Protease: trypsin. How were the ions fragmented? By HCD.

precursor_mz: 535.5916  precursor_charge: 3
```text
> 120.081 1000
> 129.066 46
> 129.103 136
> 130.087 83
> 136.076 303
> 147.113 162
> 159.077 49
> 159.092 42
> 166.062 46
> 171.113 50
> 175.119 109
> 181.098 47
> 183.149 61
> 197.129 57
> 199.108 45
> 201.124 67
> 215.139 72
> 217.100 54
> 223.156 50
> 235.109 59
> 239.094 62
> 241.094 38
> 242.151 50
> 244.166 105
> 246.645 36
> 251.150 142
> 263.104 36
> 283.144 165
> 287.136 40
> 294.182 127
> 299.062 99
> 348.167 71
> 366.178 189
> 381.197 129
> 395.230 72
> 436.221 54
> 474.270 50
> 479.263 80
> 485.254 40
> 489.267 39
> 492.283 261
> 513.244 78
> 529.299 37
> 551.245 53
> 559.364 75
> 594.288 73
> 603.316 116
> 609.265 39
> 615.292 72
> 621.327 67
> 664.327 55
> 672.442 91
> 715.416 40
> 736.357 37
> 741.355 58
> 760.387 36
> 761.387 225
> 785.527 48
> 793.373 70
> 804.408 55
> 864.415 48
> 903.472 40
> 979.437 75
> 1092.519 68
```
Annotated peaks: 147.11 is y1 | 294.18 is y2 | 395.23 is y3 | 492.28 is y4 | 246.65 is y4++ | 621.33 is y5 | 736.36 is y6 | 793.37 is y7 | 864.42 is y8 | 979.44 is y9 | 1092.52 is y10 | 615.29 is y11++ | 263.10 is b2 | 513.24 is b4 | 741.36 is b6 | 129.10 is y1-H2O | 130.09 is y1-NH3 | 474.27 is y4-H2O | 603.32 is y5-H2O | 235.11 is a2 | 485.25 is a4 | 129.07 is int AG | 171.11 is int PT-CO | 181.10 is int PT-H2O | 199.11 is int PT | 223.16 is int IH-CO | 251.15 is int IH | 366.18 is int DIH | 479.26 is int DIHL | 120.08 is immonium F
Suggested sequence: FDIHLDAGDEPTFK
Probability correct: 0.99
Formula: C73H105N17O24
Monoisotopic mass: 1603.7518 Da
Explained intensity: 57%
Bonds covered: 12 of 13
Measured neutral mass: 1603.753 Da